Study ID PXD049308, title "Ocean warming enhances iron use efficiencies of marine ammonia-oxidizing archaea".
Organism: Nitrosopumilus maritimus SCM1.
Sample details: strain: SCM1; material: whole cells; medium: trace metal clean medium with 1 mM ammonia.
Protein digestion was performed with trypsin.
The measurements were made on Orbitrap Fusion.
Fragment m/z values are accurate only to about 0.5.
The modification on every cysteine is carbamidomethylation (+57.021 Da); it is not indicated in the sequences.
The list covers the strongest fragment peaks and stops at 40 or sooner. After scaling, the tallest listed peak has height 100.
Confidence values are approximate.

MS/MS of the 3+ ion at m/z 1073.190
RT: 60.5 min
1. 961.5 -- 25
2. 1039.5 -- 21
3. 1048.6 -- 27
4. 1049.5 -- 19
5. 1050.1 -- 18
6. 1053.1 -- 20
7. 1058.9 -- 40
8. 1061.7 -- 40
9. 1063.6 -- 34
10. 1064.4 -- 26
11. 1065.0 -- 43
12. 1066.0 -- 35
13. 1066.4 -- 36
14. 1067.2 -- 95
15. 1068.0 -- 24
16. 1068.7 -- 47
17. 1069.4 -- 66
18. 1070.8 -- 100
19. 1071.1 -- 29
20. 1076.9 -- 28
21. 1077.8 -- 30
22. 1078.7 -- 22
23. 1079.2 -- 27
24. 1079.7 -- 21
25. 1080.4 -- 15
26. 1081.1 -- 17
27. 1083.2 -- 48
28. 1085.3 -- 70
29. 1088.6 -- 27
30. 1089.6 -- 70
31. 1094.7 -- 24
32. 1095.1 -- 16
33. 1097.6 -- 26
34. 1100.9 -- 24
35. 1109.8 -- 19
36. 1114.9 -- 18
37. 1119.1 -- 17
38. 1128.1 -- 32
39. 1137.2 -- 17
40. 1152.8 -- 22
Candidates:
* VYITIVAPDHNFDSDLVDEIGETDSDPIK: 60%
Measured neutral mass: 3216.548 Da
Marked peaks: y9 at 961.5, precursor-H2O 3+ at 1067.2